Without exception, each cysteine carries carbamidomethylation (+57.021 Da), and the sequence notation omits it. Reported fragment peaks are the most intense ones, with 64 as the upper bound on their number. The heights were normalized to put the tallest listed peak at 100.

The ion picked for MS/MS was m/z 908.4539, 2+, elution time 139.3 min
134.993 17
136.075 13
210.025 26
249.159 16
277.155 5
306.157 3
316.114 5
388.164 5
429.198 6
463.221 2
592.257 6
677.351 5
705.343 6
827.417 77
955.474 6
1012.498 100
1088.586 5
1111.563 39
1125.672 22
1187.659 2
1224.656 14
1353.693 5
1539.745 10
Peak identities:
306.157  y2+
827.417  y7+
955.474  y8+
1012.498  y9+
1111.563  y10+
1224.656  y11+
1353.693  y12+
677.351  y12++
1539.745  y14+
277.155  b2+
463.221  b4+
592.257  b5+
705.343  b6+
249.159  a2+
316.114  internal GEE
429.198  internal LGEE
136.075  Imm-Y
Best match: YLGEELVGQPSSHIMR
Confidence in the match: 99%
Mods: none
Molecular formula: C79H126N22O25S
Calculated mass: 1814.8985 Da
Precursor mass error: -2.9 ppm
Bond coverage: 8 of 15
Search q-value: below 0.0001
Protein match: High-affinity branched-chain amino acid transport ATP-binding protein (livF-I, Q88NR8)
Residues: 60-75
Observed mass: 1814.893 Da
Residues whose order the peaks leave open: Y1-L2, G3-E4, P10-I14, M15-R16

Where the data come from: Taxon: Pseudomonas putida KT2440. Sample details: strain: PaW85 (KT2440 isogenic); material: whole cells; genotype: wild type; medium: M9 glucose + casamino acids; time: mid-log phase. The digest was prepared with trypsin. Mass spectrometer used: LTQ Orbitrap XL.